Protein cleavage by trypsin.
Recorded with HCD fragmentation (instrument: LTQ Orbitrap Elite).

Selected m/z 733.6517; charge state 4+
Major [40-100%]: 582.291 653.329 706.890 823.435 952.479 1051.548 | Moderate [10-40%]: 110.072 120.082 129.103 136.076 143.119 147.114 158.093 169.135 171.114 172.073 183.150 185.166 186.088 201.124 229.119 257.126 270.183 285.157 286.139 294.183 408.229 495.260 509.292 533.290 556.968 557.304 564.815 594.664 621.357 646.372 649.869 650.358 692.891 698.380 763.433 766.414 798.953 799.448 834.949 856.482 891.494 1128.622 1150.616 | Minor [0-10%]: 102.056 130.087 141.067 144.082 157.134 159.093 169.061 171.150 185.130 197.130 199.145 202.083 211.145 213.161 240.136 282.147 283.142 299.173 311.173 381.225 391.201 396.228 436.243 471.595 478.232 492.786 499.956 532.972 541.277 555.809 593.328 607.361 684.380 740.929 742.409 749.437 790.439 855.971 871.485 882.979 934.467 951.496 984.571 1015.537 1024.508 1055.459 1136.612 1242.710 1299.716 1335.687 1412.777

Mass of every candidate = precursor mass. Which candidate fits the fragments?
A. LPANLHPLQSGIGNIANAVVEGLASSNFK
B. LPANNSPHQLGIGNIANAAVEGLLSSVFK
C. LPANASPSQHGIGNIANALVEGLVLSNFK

A fits best. Count of matched b and y ions: 27 for A, 5 for B and 6 for C.

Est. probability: 0.98
Annotated peaks: immonium E = 102.06 | immonium H = 110.07 | immonium F = 120.08 | y1-H2O = 129.10 | y1-NH3 = 130.09 | internal-GI-CO = 143.12 | y1 = 147.11 | internal-IA-CO = 157.13 | internal-AN-CO = 158.09 | internal-GI = 171.11 | internal-VV-CO = 171.15 | internal-GN = 172.07 | a2 = 183.15 | internal-IA = 185.13 | internal-AN = 186.09 | internal-VV = 199.15 | internal-VE-CO = 201.12 | internal-SN = 202.08 | b2 = 211.15 | internal-VE = 229.12 | internal-ANA = 257.13 | internal-AVV = 270.18 | internal-PAN = 283.14 | internal-IGN = 285.16 | internal-VEG = 286.14 | y2 = 294.18 | internal-ANL = 299.17 | y3-NH3 = 391.20 | b4 = 396.23 | y3 = 408.23 | y4-NH3 = 478.23 | b9²⁺ = 492.79 | y4 = 495.26 | internal-PANLH = 533.29 | b11-H2O²⁺ = 555.81 | b11²⁺ = 564.82 | y5 = 582.29 | b12²⁺ = 621.36 | b6 = 646.37 | b13²⁺ = 649.87 | y6 = 653.33 | b14-NH3²⁺ = 698.38 | b14²⁺ = 706.89 | b15²⁺ = 763.43 | y7 = 766.41 | b16-NH3²⁺ = 790.44 | b16²⁺ = 798.95 | b16²⁺ M+1 = 799.45 | y8 = 823.44 | b17²⁺ = 855.97 | b18-NH3²⁺ = 882.98 | b18²⁺ = 891.49 | y9-H2O = 934.47 | y9 = 952.48 | b9 = 984.57 | y10 = 1051.55 | b11 = 1128.62 | y11 = 1150.62 | y13 = 1335.69 | b14 = 1412.78